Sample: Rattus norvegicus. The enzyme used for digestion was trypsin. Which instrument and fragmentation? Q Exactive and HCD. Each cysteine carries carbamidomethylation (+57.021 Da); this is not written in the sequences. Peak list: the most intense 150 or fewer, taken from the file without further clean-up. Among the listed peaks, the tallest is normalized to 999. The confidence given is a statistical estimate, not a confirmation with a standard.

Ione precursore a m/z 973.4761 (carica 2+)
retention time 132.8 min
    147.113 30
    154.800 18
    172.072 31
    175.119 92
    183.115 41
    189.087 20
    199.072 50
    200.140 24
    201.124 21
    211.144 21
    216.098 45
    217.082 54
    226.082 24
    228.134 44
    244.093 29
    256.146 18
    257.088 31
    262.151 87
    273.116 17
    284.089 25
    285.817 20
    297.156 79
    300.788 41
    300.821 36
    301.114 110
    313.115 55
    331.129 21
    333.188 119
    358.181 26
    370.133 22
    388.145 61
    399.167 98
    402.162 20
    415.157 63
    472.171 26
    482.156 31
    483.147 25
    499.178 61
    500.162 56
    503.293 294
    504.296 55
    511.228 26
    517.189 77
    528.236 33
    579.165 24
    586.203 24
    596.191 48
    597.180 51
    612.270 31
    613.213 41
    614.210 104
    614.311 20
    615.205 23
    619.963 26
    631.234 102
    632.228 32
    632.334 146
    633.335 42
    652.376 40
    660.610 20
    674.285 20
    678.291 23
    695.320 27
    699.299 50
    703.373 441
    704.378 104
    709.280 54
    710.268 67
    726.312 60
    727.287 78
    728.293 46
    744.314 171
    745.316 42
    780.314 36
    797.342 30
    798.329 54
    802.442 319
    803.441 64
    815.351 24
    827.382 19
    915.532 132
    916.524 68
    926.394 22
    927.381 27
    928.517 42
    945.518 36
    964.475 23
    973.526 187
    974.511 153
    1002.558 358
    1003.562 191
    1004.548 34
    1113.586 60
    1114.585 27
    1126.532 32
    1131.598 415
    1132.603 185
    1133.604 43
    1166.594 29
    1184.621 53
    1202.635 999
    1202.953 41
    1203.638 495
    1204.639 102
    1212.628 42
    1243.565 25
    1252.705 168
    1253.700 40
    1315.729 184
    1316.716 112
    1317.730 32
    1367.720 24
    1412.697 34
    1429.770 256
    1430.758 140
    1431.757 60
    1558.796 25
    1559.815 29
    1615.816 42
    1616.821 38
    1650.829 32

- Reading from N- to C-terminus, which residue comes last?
  The residue is arginine (R).

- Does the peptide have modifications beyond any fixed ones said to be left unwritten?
  No modifications to list.

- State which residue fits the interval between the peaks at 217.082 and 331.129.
  The residue mass of asparagine (N) is 114.043, which matches the gap of 114.047.

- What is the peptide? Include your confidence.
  {"DTNGENIAESLVAEGLASR": "99%"}

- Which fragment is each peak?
  y12 at 1202.64, y12 M+1 at 1203.64, y7 at 703.37, y11 at 1131.60, y10 at 1002.56, y8 at 802.44, y5 at 503.29, y14 at 1429.77, y10 M+1 at 1003.56, y11 M+1 at 1132.60, y13 at 1315.73, b7 at 744.31, y6 at 632.33, y9 at 915.53, y3 at 333.19, NGE internal at 301.11, b6-NH3 at 614.21, y7 M+1 at 704.38, y12 M+2 at 1204.64, b6 at 631.23, y1 at 175.12, y2 at 262.15, b7-NH3 at 727.29, b5 at 517.19, y8 M+1 at 803.44, NGEN internal at 415.16, b4 at 388.15, b5-H2O at 499.18, b7-H2O at 726.31, y11-H2O at 1113.59, b5-NH3 at 500.16, y5 M+1 at 504.30, b3-H2O at 313.12, b8-NH3 at 798.33, b2 at 217.08, y12-H2O at 1184.62, b2-H2O at 199.07, b7-NH3 M+1 at 728.29, TN internal at 216.10, NI internal at 228.13, y11 M+2 at 1133.60, y6 M+1 at 633.34, b7 M+1 at 745.32, y16 at 1615.82, b6-H2O at 613.21, SL-H2O internal at 183.12, y16 M+1 at 1616.82, NG internal at 172.07, b8-H2O at 797.34, EN internal at 244.09, y11-H2O M+1 at 1114.59, b9-NH3 at 927.38, b12 at 1243.57, y15 at 1558.80, b8 at 815.35, NI-CO internal at 200.14, EN-H2O internal at 226.08, parent-H2O^2 at 964.48, b4-H2O at 370.13, b9-H2O at 926.39, b3 at 331.13, SL internal at 201.12, a2 at 189.09, TNGE internal at 402.16

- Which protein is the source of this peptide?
  Staphylococcal nuclease domain-containing protein 1 (Snd1, Q66X93), residues 116 to 134.

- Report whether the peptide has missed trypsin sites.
  The peptide contains none.

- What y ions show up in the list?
  y1, y2, y3, y5, y6, y7, y8, y9, y10, y11, y12, y13, y14, y15 and y16.

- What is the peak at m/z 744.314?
  Peak at m/z 744.314, assigned b7: the first 7 residues (DTNGENI), charge 1+.